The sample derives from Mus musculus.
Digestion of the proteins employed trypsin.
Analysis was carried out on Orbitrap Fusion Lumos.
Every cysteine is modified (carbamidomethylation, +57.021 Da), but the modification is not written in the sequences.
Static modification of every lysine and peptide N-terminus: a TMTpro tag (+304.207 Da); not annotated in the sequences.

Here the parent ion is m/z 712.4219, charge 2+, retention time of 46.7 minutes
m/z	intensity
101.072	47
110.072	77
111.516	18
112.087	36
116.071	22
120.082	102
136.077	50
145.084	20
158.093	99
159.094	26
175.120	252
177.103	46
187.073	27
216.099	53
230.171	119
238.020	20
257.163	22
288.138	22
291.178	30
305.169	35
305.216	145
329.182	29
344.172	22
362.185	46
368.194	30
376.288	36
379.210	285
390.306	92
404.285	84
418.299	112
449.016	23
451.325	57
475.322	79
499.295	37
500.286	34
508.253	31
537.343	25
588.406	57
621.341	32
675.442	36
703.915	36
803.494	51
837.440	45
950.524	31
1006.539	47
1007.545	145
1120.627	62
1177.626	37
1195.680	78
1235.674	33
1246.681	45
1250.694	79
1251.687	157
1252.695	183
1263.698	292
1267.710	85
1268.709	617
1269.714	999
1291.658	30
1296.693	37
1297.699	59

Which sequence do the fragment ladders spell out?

The 2+ precursor at m/z 712.4219 corresponds to a neutral mass of 1422.829 Da.

y ions read from the C-terminal end; the starting point is water plus a proton (19.018):
y1 175.120: +156.102 = R
y3 379.210: +204.090 = perhaps F + G (order unknown)
y4 508.253: +129.043 = E
y5 621.341: +113.088 = L/I
y(n) 1006.539: +385.198 = a gap, left open
Spacing between the final y ion and MH+: 417.30 = L/I with the terminal +304.21

For the b series, read from the N-terminus and start from a proton (1.007):
b1 418.299: +417.292 = L/I with the terminal +304.21
b2 475.322: +57.023 = G
b3 588.406: +113.084 = L/I
b4 675.442: +87.036 = S
b5 803.494: +128.052 = Q

From these steps alone: LGLSQLE[gap 204.090]R. Any L could be I.

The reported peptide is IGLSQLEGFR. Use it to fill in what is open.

GF accounts for the 204.090 gap (calc. 204.090).
Total: 1422.816 Da calculated, 1422.829 Da from the precursor.

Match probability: 0.90
Annotated peaks:
- 101.072: immonium Q
- 112.087: immonium R-NH3
- 120.082: immonium F
- 158.093: y1-NH3
- 159.094: y1-NH3 iso1
- 175.120: y1
- 305.216: intact tag
- 329.182: internal-LSQ
- 362.185: y3-NH3
- 379.210: y3
- 390.306: a1
- 418.299: b1
- 475.322: b2
- 508.253: y4
- 588.406: b3
- 621.341: y5
- 675.442: b4
- 803.494: b5
- 1006.539: y9